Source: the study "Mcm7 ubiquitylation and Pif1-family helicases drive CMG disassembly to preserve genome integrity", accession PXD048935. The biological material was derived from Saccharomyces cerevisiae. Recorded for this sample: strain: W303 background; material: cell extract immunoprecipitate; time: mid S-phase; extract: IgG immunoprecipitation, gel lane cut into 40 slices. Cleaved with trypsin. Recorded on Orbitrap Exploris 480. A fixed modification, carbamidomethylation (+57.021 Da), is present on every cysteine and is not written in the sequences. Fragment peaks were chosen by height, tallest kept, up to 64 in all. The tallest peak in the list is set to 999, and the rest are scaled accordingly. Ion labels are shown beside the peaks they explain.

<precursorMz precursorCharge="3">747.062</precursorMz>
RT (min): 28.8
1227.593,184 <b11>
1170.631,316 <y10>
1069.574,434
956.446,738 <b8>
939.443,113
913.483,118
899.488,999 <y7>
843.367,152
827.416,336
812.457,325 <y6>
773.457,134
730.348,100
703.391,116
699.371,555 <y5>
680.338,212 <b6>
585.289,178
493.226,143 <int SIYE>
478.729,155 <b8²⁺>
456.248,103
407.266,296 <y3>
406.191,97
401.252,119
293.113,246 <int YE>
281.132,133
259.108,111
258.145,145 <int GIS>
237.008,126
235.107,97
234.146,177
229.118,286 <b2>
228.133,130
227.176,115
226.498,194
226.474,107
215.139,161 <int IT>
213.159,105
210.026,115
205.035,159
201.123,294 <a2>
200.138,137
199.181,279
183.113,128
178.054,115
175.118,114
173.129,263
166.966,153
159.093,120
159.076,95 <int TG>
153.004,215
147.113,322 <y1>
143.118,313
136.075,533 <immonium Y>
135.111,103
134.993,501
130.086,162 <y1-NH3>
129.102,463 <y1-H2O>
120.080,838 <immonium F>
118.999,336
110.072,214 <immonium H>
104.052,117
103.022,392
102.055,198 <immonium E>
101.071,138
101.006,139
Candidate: LDISHNFEITGISIYEFLK [high]
Modifications: none; Elemental formula: C105H159N23O31; Calculated monoisotopic mass: 2238.1572 Da; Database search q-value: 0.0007; Precursor neutral mass: 2238.164 Da